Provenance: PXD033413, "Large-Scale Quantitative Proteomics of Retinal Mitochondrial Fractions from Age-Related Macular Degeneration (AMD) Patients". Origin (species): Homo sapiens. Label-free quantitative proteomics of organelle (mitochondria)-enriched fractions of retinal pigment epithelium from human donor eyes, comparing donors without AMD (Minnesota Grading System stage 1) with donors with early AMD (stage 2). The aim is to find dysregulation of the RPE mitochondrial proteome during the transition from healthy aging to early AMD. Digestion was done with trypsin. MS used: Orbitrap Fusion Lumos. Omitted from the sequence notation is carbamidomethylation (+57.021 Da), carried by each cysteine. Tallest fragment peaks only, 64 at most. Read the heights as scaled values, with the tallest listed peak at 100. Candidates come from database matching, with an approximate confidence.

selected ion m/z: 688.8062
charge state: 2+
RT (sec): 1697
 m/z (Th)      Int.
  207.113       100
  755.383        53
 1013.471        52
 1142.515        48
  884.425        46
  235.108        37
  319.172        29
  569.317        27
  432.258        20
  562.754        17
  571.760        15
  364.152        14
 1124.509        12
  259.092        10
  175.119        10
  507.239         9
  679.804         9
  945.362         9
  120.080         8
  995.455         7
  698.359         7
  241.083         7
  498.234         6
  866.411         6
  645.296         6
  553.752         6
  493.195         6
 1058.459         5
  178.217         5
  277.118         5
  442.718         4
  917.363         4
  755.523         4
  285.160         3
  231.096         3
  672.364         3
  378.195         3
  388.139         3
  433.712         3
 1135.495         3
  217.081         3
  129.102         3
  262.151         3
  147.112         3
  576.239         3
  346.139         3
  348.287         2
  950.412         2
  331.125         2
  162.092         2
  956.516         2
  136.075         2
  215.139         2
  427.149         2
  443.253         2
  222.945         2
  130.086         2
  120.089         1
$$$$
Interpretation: SFEEEGEHLGSR - near certain, 99%
PTMs: none | Mass error: -1.9 ppm | Explained intensity: 91% | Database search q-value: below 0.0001 | From protein: Oxysterol-binding protein-related protein 1 (OSBPL1A, Q9BXW6) | Protein's organism: Homo sapiens | Measured neutral mass: 1375.598 Da
Assignments: 120.080 -> F immonium, 175.119 -> y1, 207.113 -> a2, 231.096 -> internal EE-28, 235.108 -> b2, 241.083 -> internal EE-18, 259.092 -> internal EE, 262.151 -> y2, 277.118 -> internal FE, 319.172 -> y3, 346.139 -> b3-18, 364.152 -> b3, 378.195 -> y7(2+), 388.139 -> internal EEE, 432.258 -> y4, 433.712 -> y8-18(2+), 442.718 -> y8(2+), 493.195 -> b4, 498.234 -> y9-18(2+), 507.239 -> y9(2+), 562.754 -> y10-18(2+), 569.317 -> y5, 571.760 -> y10(2+), 645.296 -> y11(2+), 679.804 -> parent-18(2+), 698.359 -> y6, 755.383 -> y7, 866.411 -> y8-18, 884.425 -> y8, 917.363 -> a8, 945.362 -> b8, 995.455 -> y9-18, 1013.471 -> y9, 1058.459 -> b9, 1124.509 -> y10-18, 1142.515 -> y10